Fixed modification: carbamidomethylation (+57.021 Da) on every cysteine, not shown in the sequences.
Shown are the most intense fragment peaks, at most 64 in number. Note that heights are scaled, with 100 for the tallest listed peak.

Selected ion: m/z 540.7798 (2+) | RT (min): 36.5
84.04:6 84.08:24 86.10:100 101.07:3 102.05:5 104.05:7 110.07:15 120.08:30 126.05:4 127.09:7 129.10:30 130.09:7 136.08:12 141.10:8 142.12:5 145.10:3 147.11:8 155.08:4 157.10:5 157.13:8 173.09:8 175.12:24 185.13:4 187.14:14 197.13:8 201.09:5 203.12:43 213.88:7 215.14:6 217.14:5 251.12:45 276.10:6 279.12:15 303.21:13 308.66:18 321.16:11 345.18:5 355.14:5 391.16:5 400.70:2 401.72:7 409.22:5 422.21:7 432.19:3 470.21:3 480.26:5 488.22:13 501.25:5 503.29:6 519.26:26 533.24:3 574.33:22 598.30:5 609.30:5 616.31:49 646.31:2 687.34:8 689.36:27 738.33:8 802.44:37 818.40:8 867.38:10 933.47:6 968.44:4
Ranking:
#1 FMLDAAEKR | 0.99
Formula: C47H77N13O14S; Measured neutral mass: 1079.545 Da; Stretches of unproven order: A6-E7
Peak annotations:
175.12  y1
303.21  y2
503.29  y4
574.33  y5
689.36  y6
345.18  y6^2
802.44  y7
401.72  y7^2
933.47  y8
279.12  b2
251.12  a2
173.09  AE-CO internal
201.09  AE internal
84.04  Imm-E-H2O
84.08  Imm-K-NH3
86.10  Imm-L/I
102.05  Imm-E
104.05  Imm-M
120.08  Imm-F

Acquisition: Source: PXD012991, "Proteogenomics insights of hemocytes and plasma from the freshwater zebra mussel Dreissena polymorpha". The analysed material came from Dreissena polymorpha. Protease for the digest: trypsin. Run on Q Exactive.